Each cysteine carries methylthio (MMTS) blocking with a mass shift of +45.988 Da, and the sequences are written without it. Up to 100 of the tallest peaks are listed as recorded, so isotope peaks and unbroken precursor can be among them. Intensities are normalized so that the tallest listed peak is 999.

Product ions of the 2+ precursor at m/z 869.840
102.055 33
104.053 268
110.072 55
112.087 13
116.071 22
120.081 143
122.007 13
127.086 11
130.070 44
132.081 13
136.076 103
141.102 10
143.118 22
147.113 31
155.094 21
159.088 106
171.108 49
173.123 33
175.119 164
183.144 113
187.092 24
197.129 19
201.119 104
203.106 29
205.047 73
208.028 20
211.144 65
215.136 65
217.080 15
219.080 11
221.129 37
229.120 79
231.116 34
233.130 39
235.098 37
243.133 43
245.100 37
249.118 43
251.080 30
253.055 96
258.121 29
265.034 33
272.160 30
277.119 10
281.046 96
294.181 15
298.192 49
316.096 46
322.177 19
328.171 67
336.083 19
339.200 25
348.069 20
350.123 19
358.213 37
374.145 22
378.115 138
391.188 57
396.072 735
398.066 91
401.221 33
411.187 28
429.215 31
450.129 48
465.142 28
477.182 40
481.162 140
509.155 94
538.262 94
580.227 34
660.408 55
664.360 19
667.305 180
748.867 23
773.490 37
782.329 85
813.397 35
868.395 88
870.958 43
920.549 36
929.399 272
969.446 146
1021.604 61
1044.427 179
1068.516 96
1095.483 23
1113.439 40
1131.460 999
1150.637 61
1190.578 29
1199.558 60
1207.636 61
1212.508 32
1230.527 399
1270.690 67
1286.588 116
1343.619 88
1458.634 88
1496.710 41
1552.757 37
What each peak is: 175.119 -> y1 +R; 538.262 -> y4 +FSE; 667.305 -> y5 +E; 782.329 -> y6 +D; 929.399 -> y7 +F; 1044.427 -> y8 +D; 1131.460 -> y9 +S; 1230.527 -> y10 +V; 1343.619 -> y11 +L; 1458.634 -> y12 +D; 281.046 -> b2 +MC; 396.072 -> b3 +D; 509.155 -> b4 +L; 1113.439 -> y9-H2O; 1212.508 -> y10-H2O; 481.162 -> a4; 217.080 -> int(SE); 229.120 -> int(DL); 277.119 -> int(EF); 378.115 -> int(CDL); 477.182 -> int(CDLV); 102.055 -> imm(E); 104.053 -> imm(M); 112.087 -> imm(R-NH3); 120.081 -> imm(F)
Call: MCDLVSDFDEFSER [0.99]
Elemental formula: C72H107N17O27S3
Monoisotopic mass: 1737.6684 Da
Share of listed intensity explained: 57%
Cleavages seen: 10 of 13
Protein: Adenylosuccinate synthetase isozyme 2 (ADSS2, Q5ZJL5)
Protein's organism: Gallus gallus
Observed mass: 1737.665 Da
Residues the ladder does not order: M1-C2, F11-E13

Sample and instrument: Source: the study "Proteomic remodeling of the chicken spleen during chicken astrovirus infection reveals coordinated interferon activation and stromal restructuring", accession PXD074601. The origin of the sample is Gallus gallus. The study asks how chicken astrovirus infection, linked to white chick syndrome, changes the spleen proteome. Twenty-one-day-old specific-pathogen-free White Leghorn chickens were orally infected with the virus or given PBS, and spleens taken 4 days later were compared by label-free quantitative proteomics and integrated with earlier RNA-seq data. Proteins were proteolysed with trypsin. Mass spectrometer: Q Exactive.